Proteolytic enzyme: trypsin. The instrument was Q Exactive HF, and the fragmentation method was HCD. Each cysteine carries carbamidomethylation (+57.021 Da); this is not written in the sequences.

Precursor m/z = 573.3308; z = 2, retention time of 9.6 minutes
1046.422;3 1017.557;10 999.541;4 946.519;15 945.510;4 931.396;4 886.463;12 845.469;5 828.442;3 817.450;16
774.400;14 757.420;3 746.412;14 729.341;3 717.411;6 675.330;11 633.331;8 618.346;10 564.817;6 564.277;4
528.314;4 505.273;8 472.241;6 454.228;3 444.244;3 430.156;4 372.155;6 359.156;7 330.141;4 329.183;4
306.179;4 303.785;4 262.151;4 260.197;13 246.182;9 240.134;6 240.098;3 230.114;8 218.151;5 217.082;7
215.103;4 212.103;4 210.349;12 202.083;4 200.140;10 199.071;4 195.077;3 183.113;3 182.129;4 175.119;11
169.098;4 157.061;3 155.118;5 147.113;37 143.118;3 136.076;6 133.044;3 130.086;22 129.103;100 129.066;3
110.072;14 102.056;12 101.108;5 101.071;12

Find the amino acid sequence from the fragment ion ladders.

The precursor appears at m/z 573.3308 with charge 2+; its neutral mass is 1144.647 Da.

Take water plus a proton (19.018) as the start and read the y series from the C-terminus:
y1 147.113: +128.095 = K
y2 260.197: +113.084 = L/I
y(n) 618.346: +358.149 = unidentified residues
y(n) 717.411: +99.065 = V
y(n) 845.469: +128.058 = Q
y(n) 946.519: +101.050 = T
y(n) 1017.557: +71.038 = A
From the last y ion to the intact peptide (MH+): 128.10 = K

The b ions, taken from the N-terminus, build up from a proton (1.007):
b2 200.140: +199.133 = possibly A + K
b(n) 528.314: +328.174 = unidentified residues
b(n) 757.420: +229.106 = possibly Q + T
b(n) 886.463: +129.043 = E
b(n) 999.541: +113.078 = L/I
Last b ion to MH+ minus water: 128.10 = K

These steps get as far as KATQV<gap 229.106>ELK, leaving the gaps open. Mass does not tell L from I, so L stands for either.

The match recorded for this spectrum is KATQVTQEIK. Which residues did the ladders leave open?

TQ weighs 229.106, for the gap of 229.106.
Calculated mass 1144.645 Da; observed 1144.647 Da.

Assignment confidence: 0.99
Fragment matches:
ion	m/z
Imm-Q	101.071
a1	101.108
Imm-E	102.056
y1-H2O	129.103
y1-NH3	130.086
y1	147.113
b2-H2O	182.129
b2-NH3	183.113
b2	200.140
y2	260.197
b6-H2O 2+	306.179
int. TQV	329.183
int. TQE	359.156
int. TQEI	472.241
b5	528.314
precursor-NH3 2+	564.817
y5	618.346
y6	717.411
b7	757.420
y7-NH3	828.442
y7	845.469
b8	886.463
y8	946.519
b9	999.541
y9	1017.557